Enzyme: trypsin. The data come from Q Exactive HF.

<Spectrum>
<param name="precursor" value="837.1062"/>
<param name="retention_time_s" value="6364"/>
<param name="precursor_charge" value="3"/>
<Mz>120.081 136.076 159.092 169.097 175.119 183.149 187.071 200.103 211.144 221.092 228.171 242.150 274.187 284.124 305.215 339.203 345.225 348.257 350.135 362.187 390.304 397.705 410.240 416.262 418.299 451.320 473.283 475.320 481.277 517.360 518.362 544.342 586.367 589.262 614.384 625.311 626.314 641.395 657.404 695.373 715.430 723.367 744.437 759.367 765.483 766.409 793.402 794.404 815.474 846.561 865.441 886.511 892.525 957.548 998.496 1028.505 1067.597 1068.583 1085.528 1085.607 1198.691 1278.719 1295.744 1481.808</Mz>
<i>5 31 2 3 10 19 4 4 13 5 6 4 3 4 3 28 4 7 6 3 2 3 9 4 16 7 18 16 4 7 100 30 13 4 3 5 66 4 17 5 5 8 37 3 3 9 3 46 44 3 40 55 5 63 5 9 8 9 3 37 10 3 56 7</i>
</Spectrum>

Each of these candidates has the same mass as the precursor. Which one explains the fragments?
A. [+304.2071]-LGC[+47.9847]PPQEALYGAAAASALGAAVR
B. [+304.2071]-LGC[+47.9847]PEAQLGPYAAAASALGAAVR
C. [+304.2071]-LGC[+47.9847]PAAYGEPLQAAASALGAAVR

Best fit: C
Series b and y, matched ions: 16 for A, 15 for B and 23 for C.

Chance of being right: 90%
Matched peaks: 175.119: y1, 274.187: y2, 345.225: y3, 416.262: y4, 473.283: y5, 586.367: y6, 657.404: y7, 744.437: y8, 815.474: y9, 886.511: y10, 957.548: y11, 1085.607: y12, 1198.691: y13, 1295.744: y14, 1481.808: y16, 418.299: b1, 475.320: b2, 626.314: b3, 723.367: b4, 794.404: b5, 865.441: b6, 1028.505: b7, 1085.528: b8, 1067.597: y12-18, 1068.583: y12-17, 1278.719: y14-17, 390.304: a1, 695.373: a4, 766.409: a5, 169.097: internal-PA, 183.149: internal-PL-28, 187.071: internal-GE, 200.103: internal-QA, 211.144: internal-PL, 221.092: internal-YG, 242.150: internal-LQ, 284.124: internal-GEP, 339.203: internal-PLQ, 350.135: internal-YGE, 410.240: internal-PLQA, 481.277: internal-PLQAA, 589.262: internal-PAAYGE, 136.076: Imm-Y, 305.215: intact tag